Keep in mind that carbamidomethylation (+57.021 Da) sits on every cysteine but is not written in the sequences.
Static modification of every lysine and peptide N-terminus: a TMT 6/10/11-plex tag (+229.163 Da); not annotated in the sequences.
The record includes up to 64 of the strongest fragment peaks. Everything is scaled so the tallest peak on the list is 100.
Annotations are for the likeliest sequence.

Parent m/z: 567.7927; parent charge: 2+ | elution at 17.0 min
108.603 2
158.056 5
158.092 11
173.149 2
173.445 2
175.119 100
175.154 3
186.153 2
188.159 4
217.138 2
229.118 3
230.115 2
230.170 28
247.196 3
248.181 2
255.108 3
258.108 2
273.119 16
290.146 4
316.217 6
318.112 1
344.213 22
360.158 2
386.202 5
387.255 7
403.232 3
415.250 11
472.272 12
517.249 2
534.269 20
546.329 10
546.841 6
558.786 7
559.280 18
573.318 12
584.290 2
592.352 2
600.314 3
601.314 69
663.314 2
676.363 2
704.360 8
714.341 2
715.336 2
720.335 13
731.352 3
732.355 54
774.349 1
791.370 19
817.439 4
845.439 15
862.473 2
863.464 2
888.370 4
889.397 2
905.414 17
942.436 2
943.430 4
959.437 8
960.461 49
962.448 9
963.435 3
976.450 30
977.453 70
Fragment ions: y1-NH3 at 158.092; y1 at 175.119; internal-LD at 229.118; cleaved tag at 230.170; internal-AGE at 258.108; y2-NH3 at 273.119; y2 at 290.146; a1 at 316.217; internal-GEM at 318.112; b1 at 344.213; internal-MLD at 360.158; y3-NH3 at 386.202; a2 at 387.255; y3 at 403.232; b2 at 415.250; b3 at 472.272; y4-NH3 at 517.249; y4 at 534.269; precursor-H2O^2 at 558.786; precursor-NH3^2 at 559.280; a4 at 573.318; b4-NH3 at 584.290; b4 at 601.314; y5 at 663.314; a5 at 704.360; b5-H2O at 714.341; y6 at 720.335; b5 at 732.355; y7-NH3 at 774.349; y7 at 791.370; a6 at 817.439; b6 at 845.439; b7-NH3 at 943.430; b7 at 960.461
ID: NAGEMLDR - confident, 99%
Precursor mass error: +0.6 ppm
Explained intensity: 72%
Backbone bonds with an ion: 7 of 7
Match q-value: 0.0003

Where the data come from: The material is from Arabidopsis thaliana. Sample details: material: seedling. Enzyme used for proteolysis: trypsin. Precursors were fragmented using HCD; instrument: Q Exactive.